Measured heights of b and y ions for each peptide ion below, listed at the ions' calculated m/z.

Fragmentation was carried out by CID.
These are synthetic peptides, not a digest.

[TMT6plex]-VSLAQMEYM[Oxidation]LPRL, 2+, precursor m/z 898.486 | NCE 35
[329.239,0.396] <b1>
[385.256,0.276] <y3>
[416.271,0.414] <b2>
[498.340,0.172] <y4>
[529.355,0.448] <b3>
[600.392,0.569] <b4>
[634.312,0.034] <y10^2>
[645.375,0.121] <y5>
[728.450,0.621] <b5>
[734.370,0.086] <y12^2>
[808.439,0.707] <y6>
[832.939,0.328] <b12^2>
[859.491,0.535] <b6>
[937.481,0.155] <y7>
[988.534,1.000] <b7>
[1068.522,0.328] <y8>
[1151.597,0.241] <b8>
[1196.580,0.224] <y9>
[1267.617,0.396] <y10>
[1298.632,0.224] <b9>
[1380.701,0.086] <y11>
[1411.716,0.328] <b10>
[1467.733,0.414] <y12>

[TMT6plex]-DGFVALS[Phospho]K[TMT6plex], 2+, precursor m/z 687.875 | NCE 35
[345.197,0.270] <b1>
[376.276,0.420] <y1>
[402.219,0.040] <b2>
[413.735,0.020] <y5^2>
[487.270,0.030] <y6^2>
[515.780,0.020] <y7^2>
[543.274,0.080] <y2>
[549.287,0.150] <b3>
[648.355,1.000] <b4>
[656.358,0.310] <y3>
[719.393,0.150] <b5>
[727.395,0.090] <y4>
[826.464,0.030] <y5>
[832.477,0.150] <b6>
[973.532,0.010] <y6>
[999.475,0.030] <b7>
[1030.554,0.210] <y7>

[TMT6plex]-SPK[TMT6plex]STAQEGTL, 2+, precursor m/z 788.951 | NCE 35
[317.202,0.160] <b1>
[480.300,0.140] <b5^2>
[515.818,0.220] <b6^2>
[547.272,0.030] <y5>
[579.848,0.580] <b7^2>
[630.854,0.240] <y10^2>
[644.369,1.000] <b8^2>
[672.880,0.570] <b9^2>
[723.404,0.860] <b10^2>
[771.513,0.240] <b3>
[858.545,0.040] <b4>
[959.593,0.070] <b5>
[1030.630,0.140] <b6>
[1158.688,0.100] <b7>
[1163.647,0.010] <y9>
[1260.700,0.320] <y10>
[1287.731,0.030] <b8>
[1344.752,0.010] <b9>

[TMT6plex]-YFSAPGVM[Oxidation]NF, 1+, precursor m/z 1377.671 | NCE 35
[393.234,0.040] <b1>
[540.302,0.230] <b2>
[627.334,0.360] <b3>
[680.307,0.780] <y6>
[698.371,1.000] <b4>
[751.344,0.100] <y7>
[795.424,0.030] <b5>
[838.376,0.030] <y8>
[852.445,0.110] <b6>
[951.514,0.430] <b7>
[985.445,0.040] <y9>
[1098.549,0.120] <b8>
[1212.592,0.110] <b9>

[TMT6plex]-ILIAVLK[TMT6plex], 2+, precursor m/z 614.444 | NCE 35
[330.236,0.030] <y4^2>
[343.254,0.800] <b1>
[376.276,0.540] <y1>
[386.778,0.050] <y5^2>
[456.338,0.830] <b2>
[489.360,0.590] <y2>
[569.422,1.000] <b3>
[588.428,0.570] <y3>
[640.460,0.540] <b4>
[659.465,0.840] <y4>
[739.528,0.550] <b5>
[772.549,0.780] <y5>
[852.612,0.290] <b6>
[885.633,0.780] <y6>

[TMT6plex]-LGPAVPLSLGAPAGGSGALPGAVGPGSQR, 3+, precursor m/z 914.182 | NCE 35
[343.254,0.020] <b1>
[386.209,0.020] <y8^2>
[463.246,0.070] <y10^2>
[497.328,0.010] <b3>
[519.788,0.030] <y11^2>
[544.284,0.060] <y5>
[568.366,0.070] <b4>
[601.305,0.360] <y6>
[667.434,0.430] <b5>
[684.355,0.020] <y16^2>
[700.374,0.120] <y7>
[768.400,0.130] <y18^2>
[771.411,0.030] <y8>
[803.918,0.020] <y19^2>
[828.432,0.030] <y9>
[832.429,0.030] <y20^2>
[877.571,0.100] <b7>
[888.971,0.020] <y21^2>
[925.485,1.000] <y10>
[964.603,0.040] <b8>
[1037.556,0.050] <y24^2>
[1038.569,0.100] <y11>
[1077.687,0.090] <b9>
[1109.606,0.030] <y12>
[1134.708,0.040] <b10>
[1166.628,0.060] <y13>
[1205.745,0.430] <b11>
[1310.681,0.010] <y15>
[1367.703,0.020] <y16>
[1373.835,0.040] <b13>
[1430.857,0.010] <b14>
[1535.792,0.020] <y18>
[1702.969,0.020] <b18>
[1816.053,0.060] <b19>

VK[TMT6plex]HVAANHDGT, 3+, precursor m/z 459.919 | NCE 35
[297.700,1.000] <b3^2>
[347.234,0.790] <b4^2>
[382.753,0.120] <b5^2>
[392.683,0.020] <y8^2>
[418.271,0.060] <b6^2>
[429.173,0.030] <y4>
[475.293,0.070] <b7^2>
[543.216,0.030] <y5>
[543.822,0.180] <b8^2>
[594.393,0.120] <b3>
[601.336,0.050] <b9^2>
[614.253,0.100] <y6>
[629.846,0.050] <b10^2>
[685.290,0.590] <y7>
[784.358,0.100] <y8>

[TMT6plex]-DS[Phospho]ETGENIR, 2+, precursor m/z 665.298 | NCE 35
[288.203,0.100] <y2>
[345.197,0.840] <b1>
[402.246,0.430] <y3>
[493.203,0.020] <y8^2>
[512.195,0.220] <b2>
[531.289,0.120] <y4>
[588.310,0.380] <y5>
[641.238,0.280] <b3>
[689.358,0.630] <y6>
[742.286,0.090] <b4>
[799.307,0.050] <b5>
[818.400,1.000] <y7>
[928.350,0.310] <b6>
[985.399,0.560] <y8>
[1042.393,0.140] <b7>
[1155.477,0.200] <b8>

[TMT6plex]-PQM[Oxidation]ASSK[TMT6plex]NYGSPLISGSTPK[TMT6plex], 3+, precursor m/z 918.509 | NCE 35
[376.276,0.286] <y1>
[473.328,0.857] <y2>
[574.376,0.143] <y3>
[602.317,0.143] <b3>
[718.430,0.428] <y5>
[741.395,0.286] <b9^2>
[769.906,0.286] <b10^2>
[805.462,0.857] <y6>
[813.422,1.000] <b11^2>
[975.032,0.714] <b14^2>
[1018.548,0.286] <b15^2>
[1090.575,0.143] <b17^2>
[1128.683,0.714] <y9>
[1141.099,0.428] <b18^2>
[1272.736,0.143] <y11>